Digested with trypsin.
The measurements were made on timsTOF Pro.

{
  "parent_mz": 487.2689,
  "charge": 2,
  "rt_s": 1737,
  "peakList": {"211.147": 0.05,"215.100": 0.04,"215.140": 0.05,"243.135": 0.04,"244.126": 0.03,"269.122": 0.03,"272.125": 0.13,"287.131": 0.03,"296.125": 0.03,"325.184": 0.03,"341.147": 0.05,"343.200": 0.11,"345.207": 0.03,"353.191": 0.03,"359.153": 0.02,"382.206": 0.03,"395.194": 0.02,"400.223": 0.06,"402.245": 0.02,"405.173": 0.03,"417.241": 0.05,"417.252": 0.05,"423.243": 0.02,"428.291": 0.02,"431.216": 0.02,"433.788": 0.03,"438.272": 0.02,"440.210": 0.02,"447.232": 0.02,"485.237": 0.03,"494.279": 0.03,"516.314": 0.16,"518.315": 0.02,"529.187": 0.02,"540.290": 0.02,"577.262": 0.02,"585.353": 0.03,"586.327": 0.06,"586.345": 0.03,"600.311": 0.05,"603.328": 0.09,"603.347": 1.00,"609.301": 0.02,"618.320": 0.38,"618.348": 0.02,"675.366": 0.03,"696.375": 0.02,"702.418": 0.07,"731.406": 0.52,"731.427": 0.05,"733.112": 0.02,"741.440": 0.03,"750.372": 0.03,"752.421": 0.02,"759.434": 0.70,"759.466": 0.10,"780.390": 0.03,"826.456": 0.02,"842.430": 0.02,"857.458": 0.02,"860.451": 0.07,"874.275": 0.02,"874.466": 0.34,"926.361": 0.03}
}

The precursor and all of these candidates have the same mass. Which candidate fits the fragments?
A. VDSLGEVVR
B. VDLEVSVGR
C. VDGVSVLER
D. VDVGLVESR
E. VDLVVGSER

Chosen: C (VDGVSVLER). Matches (b and y ions) = 3 for A, 3 for B, 8 for C, 4 for D and 3 for E.

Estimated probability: 99%
Ions assigned: y3 = 417.241, y4 = 516.314, y5 = 603.347, y6 = 702.418, y7 = 759.434, y8 = 874.466, b2 = 215.100, b3 = 272.125, y2-NH3 = 287.131, y3-NH3 = 400.223, y5-NH3 = 586.327, y6-NH3²⁺ = 343.200, y7-H2O = 741.440, b5-H2O = 440.210, a3 = 244.126
Another precursor seems to contribute: IEISELNR (2+, m/z 487.27): b2 = 243.135, y3 = 402.245, y5 = 618.320, y6 = 731.406, y7 = 860.451